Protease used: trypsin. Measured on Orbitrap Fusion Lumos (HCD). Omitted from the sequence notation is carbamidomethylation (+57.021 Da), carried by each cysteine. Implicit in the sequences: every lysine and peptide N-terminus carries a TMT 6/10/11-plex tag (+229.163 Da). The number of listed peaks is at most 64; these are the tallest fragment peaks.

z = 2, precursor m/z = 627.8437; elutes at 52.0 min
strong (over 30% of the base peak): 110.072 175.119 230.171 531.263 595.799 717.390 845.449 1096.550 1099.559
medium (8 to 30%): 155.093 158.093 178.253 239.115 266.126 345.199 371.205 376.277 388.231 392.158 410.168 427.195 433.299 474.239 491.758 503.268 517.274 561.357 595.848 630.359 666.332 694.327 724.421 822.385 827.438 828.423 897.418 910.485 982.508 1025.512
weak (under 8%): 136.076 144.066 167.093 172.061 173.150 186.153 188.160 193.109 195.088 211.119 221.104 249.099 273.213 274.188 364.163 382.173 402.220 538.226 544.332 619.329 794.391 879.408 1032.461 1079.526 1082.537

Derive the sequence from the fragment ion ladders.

The precursor at m/z 627.8437, charge 2+, has a neutral mass of 1253.673 Da.

y ladder, starting at 19.018 for water plus a proton, read from the C-terminus:
y1 376.277: +357.259 = K(+229.16)
y2 433.299: +57.022 = G
y3 561.357: +128.058 = Q
y4 724.421: +163.064 = Y
y? 910.485: +186.064 = a gap that fits W, or A + D, or E + G (order open)
Beyond the last y ion, up to the whole peptide (MH+): 344.20 = D with the terminal +229.16

From the N-terminus, the b series, with one proton (1.007) as its origin:
b1 345.199: +344.192 = D with the terminal +229.16
b2 402.220: +57.021 = G
b3 531.263: +129.043 = E
b4 694.327: +163.064 = Y
b5 822.385: +128.058 = Q
b6 879.408: +57.023 = G
From the final b ion to the full peptide (MH+, water subtracted): 357.26 = K(+229.16)

Matched to DGEYQGK, 1253.666 Da calc.

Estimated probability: 99%
Assigned peaks: 376.28 y1, 433.30 y2, 561.36 y3, 724.42 y4, 910.49 y6, 345.20 b1, 402.22 b2, 531.26 b3, 694.33 b4, 822.39 b5, 879.41 b6, 544.33 y3-NH3, 503.27 a3, 666.33 a4, 794.39 a5, 619.33 precursor-NH3^2, 136.08 immonium Y, 230.17 whole tag